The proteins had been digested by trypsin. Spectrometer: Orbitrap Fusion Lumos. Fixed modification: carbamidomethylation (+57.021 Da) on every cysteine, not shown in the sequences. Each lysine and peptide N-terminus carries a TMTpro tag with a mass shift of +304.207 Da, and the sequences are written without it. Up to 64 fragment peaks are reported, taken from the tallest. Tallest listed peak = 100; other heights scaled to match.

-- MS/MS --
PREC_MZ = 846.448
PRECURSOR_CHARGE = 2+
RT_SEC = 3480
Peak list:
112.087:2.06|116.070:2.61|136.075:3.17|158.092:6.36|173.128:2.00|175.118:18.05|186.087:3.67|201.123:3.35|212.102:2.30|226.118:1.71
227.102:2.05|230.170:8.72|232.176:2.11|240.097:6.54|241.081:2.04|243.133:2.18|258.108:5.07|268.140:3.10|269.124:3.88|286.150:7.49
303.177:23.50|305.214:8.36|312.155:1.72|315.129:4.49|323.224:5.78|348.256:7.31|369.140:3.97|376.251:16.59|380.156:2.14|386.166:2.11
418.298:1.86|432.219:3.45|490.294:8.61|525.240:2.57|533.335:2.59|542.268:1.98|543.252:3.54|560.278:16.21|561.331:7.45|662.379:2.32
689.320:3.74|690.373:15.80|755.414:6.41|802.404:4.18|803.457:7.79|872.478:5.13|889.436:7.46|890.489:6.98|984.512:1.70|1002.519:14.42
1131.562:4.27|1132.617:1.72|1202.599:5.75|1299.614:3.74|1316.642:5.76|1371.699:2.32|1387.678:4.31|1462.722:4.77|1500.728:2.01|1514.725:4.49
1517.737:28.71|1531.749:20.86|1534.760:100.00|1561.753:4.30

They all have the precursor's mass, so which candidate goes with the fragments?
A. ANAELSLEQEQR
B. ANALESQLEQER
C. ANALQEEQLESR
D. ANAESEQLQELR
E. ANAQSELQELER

(A)

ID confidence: 99%
Interpreted peaks: 112.087 [imm. R-17], 158.092 [y_1-17], 173.128 [int(LS-28)], 175.118 [y_1], 186.087 [int(NA)], 201.123 [int(LS)], 240.097 [int(EQ-18)], 243.133 [int(EL)], 258.108 [int(EQ)], 286.150 [y_2-17], 303.177 [y_2], 305.214 [tag ion], 315.129 [int(NAE)], 348.256 [a_1], 376.251 [b_1], 386.166 [int(QEQ)], 432.219 [y_3], 490.294 [b_2], 533.335 [a_3], 542.268 [y_4-18], 543.252 [y_4-17], 560.278 [y_4], 561.331 [b_3], 662.379 [a_4], 689.320 [y_5], 690.373 [b_4], 802.404 [y_6], 803.457 [b_5], 872.478 [b_6-18], 889.436 [y_7], 890.489 [b_6], 984.512 [y_8-18], 1002.519 [y_8], 1131.562 [y_9], 1132.617 [b_8], 1202.599 [y_10], 1299.614 [y_11-17], 1316.642 [y_11], 1371.699 [b_10-18]